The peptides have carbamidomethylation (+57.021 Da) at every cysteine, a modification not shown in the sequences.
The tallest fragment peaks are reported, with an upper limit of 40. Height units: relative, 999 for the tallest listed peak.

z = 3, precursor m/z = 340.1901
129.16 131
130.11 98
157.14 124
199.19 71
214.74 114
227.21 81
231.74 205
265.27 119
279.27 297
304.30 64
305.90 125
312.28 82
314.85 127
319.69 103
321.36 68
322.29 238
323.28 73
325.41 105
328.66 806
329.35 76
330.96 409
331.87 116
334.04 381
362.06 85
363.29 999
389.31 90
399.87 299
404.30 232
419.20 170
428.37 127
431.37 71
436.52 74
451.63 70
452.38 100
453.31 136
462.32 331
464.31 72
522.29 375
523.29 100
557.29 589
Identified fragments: 129.16 y1-H2O | 214.74 b3^2 | 231.74 y4^2 | 279.27 b4^2 | 328.66 b5^2 | 363.29 y3 | 389.31 y6^2 | 428.37 b3 | 462.32 y4 | 557.29 b4
Peptide call: KLWEVSEK
How sure: 99%
Modified residues: none
Formula: C47H75N11O14
Mass error: -1.0 ppm
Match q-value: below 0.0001

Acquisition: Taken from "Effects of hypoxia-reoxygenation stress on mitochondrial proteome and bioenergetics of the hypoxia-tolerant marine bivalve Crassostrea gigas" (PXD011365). Species: Magallana gigas. Sample details: material: gill mitochondria; extract: phosphoprotein-enriched mitochondrial proteins. The protease used was trypsin. Fragment m/z values are accurate only to about 0.5.